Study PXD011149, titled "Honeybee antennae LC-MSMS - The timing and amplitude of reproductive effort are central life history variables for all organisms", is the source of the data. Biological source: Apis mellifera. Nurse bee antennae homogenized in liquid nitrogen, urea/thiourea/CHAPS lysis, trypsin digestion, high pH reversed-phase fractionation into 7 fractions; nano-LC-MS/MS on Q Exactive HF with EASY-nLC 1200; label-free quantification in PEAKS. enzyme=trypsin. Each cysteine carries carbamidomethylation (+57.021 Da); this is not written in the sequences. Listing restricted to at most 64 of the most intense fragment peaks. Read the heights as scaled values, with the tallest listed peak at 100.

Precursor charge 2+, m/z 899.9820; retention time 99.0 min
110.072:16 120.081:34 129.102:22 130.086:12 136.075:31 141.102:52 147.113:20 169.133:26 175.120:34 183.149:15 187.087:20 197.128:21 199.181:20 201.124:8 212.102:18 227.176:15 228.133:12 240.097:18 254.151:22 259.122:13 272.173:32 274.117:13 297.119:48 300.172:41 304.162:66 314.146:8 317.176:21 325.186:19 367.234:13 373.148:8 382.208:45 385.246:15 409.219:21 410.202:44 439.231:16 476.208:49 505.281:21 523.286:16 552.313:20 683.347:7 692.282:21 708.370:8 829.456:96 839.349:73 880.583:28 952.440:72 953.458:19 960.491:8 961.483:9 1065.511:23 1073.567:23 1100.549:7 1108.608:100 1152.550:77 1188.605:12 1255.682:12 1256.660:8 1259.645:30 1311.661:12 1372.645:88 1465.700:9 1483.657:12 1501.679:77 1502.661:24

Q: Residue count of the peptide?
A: It contains 16 residues.

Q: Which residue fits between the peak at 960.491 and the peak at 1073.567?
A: The gap is 113.076, which matches leucine or isoleucine (L/I), residue mass 113.084.

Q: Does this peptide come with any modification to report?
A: No modification to report.

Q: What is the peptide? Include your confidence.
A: QQGLIADLMPNINLMK (99%)

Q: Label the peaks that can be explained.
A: y1-H2O (129.10), y1-NH3 (130.09), y1 (147.11), b2-NH3 (240.10), b3-NH3 (297.12), b3 (314.15), int. PNI (325.19), b4-H2O (409.22), b4-NH3 (410.20), int. PNIN (439.23), y4 (505.28), b5-NH3 (523.29), int. PNINL (552.31), int. PNINLM (683.35), b7-H2O (708.37), y7 (829.46), b9-NH3 (953.46), y8 (960.49), y9 (1073.57), y10 (1188.61), y11 (1259.65)
Likely interfering peptide: LWEGYSLLFTDGDER [z=2] - y1 (175.12), b2 (300.17), y2 (304.16), y4 (476.21), y6 (692.28), y7 (839.35), y9 (1065.51), y10 (1152.55), y13 (1501.68)